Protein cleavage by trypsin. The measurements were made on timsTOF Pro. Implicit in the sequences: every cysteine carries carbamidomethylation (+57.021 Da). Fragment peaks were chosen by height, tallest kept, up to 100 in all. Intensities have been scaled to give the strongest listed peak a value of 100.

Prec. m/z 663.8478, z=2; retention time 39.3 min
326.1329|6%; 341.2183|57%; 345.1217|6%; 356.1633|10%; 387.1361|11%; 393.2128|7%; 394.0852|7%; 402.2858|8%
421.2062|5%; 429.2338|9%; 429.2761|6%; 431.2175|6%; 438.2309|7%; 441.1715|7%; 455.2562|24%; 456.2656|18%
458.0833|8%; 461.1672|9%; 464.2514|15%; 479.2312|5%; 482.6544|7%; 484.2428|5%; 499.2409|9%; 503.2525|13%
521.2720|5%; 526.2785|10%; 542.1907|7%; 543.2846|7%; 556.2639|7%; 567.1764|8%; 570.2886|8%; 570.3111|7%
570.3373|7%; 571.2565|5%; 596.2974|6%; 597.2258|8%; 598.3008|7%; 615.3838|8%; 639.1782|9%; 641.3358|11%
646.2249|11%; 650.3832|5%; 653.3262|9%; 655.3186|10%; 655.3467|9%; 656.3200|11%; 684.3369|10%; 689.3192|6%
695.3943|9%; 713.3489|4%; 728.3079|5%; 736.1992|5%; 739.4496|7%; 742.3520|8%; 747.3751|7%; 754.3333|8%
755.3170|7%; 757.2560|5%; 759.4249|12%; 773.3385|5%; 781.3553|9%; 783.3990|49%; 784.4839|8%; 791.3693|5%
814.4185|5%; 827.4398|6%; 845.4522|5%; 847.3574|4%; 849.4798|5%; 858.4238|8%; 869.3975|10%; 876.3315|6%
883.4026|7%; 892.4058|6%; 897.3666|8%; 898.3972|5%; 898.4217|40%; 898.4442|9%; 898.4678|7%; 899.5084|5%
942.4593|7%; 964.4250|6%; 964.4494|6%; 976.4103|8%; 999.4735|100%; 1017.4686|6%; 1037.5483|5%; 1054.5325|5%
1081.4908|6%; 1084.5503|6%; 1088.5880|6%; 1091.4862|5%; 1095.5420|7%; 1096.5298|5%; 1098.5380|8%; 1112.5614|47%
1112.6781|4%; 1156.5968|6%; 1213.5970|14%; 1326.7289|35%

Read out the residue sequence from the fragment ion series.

The precursor is at m/z 663.8478, its charge is 2+, and its neutral mass is 1325.681 Da.

y series read C-terminus first; origin at water plus a proton (19.018):
y? 341.2183: +322.2005 = a stretch of undetermined residues
y? 455.2562: +114.0379 = N
y? 570.2886: +115.0324 = D
y? 684.3369: +114.0483 = N
y? 783.3990: +99.0621 = V
y? 898.4217: +115.0227 = D
y? 999.4735: +101.0518 = T
y? 1112.5614: +113.0879 = L/I
y? 1213.5970: +101.0356 = T
Subtracting the last y ion from MH+: 113.09 = L/I

What the steps support is LTLTDVNDN<gap 322.2005>; they leave the rest open. Leu and Ile weigh the same, so both are written L.

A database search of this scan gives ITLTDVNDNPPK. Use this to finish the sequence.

PPK weighs 322.200, for the gap of 322.2005.
Calculated mass 1325.683 Da; observed 1325.681 Da.

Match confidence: 0.99
Peak assignments: {"y3 +PPK": 341.22, "y4 +N": 455.26, "y5 +D": 570.29, "y6 +N": 684.34, "y7 +V": 783.40, "y8 +D": 898.42, "y9 +T": 999.47, "y10 +L": 1112.56, "y11 +T": 1213.60, "b4": 429.28, "y4-NH3": 438.23, "y10-NH3": 1095.54, "y11-H2O²⁺": 598.30, "b5-H2O": 526.28, "p-NH3²⁺": 655.35, "int. LTDV": 429.23, "int. NDNP": 441.17}